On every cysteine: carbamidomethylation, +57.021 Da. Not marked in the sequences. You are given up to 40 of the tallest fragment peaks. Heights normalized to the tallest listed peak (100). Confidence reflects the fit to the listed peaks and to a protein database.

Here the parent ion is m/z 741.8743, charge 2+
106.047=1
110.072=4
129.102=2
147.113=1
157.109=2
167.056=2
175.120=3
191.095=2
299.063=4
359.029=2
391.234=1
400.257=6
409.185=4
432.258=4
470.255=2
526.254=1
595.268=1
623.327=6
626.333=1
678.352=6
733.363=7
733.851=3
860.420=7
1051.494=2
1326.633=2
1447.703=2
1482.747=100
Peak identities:
mz,ion
175.12,y1 +R
432.26,y4 +LSG
860.42,y9
1326.63,y13
623.33,b5
1051.49,b10
526.25,b10++
157.11,y1-H2O
733.36,parent-NH3++
1482.75,parent
110.07,immonium H
Candidate: RHLTDGAGQDLSGR
Match confidence: 0.90
Chemical formula: C59H99N23O22
Theoretical neutral mass: 1481.7335 Da
Error: +0.4 ppm
Explained intensity: 77%
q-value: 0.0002
Protein match: Aspartate carbamoyltransferase (pyrB, A0ABY3ZA94)
Position in protein: 148-161

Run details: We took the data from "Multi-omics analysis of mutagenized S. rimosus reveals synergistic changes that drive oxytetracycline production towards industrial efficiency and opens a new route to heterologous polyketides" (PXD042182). The sample originates from Streptomyces rimosus subsp. rimosus. Sample conditions: material: cells. Protease for the digest: trypsin. Instrument | Q Exactive HF. Fragment peaks have been charge-reduced to 1+ wherever their charge could be determined.